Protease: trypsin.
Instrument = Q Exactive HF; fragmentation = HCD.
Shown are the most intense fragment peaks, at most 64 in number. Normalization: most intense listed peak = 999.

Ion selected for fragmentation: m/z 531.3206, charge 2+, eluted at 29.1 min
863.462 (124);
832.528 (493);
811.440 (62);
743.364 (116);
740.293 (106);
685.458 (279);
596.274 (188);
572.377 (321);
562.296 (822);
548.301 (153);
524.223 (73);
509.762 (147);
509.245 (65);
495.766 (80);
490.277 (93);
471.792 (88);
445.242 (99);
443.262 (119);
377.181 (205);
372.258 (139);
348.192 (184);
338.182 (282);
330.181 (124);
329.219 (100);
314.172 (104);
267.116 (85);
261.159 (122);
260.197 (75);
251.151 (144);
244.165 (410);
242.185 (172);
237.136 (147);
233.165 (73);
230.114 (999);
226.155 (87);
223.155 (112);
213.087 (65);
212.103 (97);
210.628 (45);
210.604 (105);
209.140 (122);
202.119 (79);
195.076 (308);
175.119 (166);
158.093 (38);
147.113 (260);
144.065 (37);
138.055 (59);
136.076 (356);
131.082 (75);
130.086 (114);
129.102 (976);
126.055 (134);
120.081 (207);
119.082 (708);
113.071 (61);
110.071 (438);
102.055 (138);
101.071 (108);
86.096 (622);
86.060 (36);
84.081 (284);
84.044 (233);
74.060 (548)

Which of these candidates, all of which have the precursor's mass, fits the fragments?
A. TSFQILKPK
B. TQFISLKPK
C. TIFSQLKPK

B fits best.

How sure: 99%
Fragment annotation:
ion	m/z
y1	147.11
y2	244.17
y3	372.26
y5	572.38
y6	685.46
y7	832.53
b2	230.11
b3	377.18
y1-H2O	129.10
y1-NH3	130.09
y2-H2O	226.16
y8-H2O 2+	471.79
b2-H2O	212.10
b2-NH3	213.09
a1	74.06
a2	202.12
internal-SLK	329.22
internal-FIS-H2O	330.18
internal-FIS	348.19
imm(Q-NH3)	84.04
imm(K-NH3)	84.08
imm(L/I)	86.10
imm(Q)	101.07
imm(F)	120.08